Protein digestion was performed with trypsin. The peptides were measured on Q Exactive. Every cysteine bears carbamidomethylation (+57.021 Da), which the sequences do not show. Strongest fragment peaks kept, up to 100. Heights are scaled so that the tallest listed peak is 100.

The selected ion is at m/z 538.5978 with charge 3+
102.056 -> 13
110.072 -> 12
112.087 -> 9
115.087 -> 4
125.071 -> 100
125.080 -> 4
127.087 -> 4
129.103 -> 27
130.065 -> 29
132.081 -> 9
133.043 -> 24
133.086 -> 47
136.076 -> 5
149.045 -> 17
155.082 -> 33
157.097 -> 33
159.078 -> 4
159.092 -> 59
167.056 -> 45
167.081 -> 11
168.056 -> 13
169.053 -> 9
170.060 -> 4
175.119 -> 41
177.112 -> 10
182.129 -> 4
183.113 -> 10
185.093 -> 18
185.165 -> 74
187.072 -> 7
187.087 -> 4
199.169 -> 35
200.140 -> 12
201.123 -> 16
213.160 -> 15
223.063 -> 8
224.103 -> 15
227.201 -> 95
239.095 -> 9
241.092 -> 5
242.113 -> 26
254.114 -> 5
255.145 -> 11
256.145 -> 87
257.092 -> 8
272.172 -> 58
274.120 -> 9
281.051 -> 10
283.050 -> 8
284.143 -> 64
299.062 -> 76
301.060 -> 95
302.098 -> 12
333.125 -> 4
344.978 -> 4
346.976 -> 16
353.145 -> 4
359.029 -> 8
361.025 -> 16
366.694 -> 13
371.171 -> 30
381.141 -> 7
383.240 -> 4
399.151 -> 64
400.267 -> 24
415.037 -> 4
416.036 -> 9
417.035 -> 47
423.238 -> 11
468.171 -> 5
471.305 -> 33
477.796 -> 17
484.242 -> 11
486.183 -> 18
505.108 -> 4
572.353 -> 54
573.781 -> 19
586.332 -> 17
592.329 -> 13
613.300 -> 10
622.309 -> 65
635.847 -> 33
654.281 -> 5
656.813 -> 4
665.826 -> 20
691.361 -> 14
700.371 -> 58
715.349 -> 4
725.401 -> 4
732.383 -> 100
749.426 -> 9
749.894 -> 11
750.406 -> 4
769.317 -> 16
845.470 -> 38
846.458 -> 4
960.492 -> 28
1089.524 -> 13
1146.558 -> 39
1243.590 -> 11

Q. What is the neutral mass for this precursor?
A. With 1.00728 as the proton mass, (m/z − 1.00728) × 3 = 1612.772 Da.

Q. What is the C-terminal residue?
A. Arginine, symbol R.

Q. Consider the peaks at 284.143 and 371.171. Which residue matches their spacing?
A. The gap equals 87.028 and corresponds to serine (S), which has a residue mass of 87.032.

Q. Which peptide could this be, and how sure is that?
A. PWSPGEDICTAKPR
Match probability: 99%
Could also be: none close

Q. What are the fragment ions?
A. imm E 102.056, imm R-NH3 112.087, imm C(cam) 133.043, imm W 159.092, y1 175.119, int SPG-H2O 224.103, int SPG 242.113, y2-NH3 255.145, a2 256.145, y2 272.172, b2 284.143, int GED 302.098, int CTA 333.125, y6(2+) 366.694, b3 371.171, y3-NH3 383.240, int PGED 399.151, y3 400.267, y7(2+) 423.238, y4 471.305, y5 572.353, y10(2+) 573.781, y11-H2O(2+) 613.300, y11(2+) 622.309, b6 654.281, y12-H2O(2+) 656.813, y12(2+) 665.826, y6-NH3 715.349, y6 732.383, b7 769.317, y7 845.470, y8 960.492, y10 1146.558

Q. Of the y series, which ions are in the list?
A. y1, y2, y3, y4, y5, y6, y7, y8, y10, y11 and y12.

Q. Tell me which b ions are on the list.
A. b2, b3, b6 and b7.

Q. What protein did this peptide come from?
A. Antithrombin-III (A0A8C0M2D1), residues 1189 to 1202 (not unique: other genes encoding it, 2).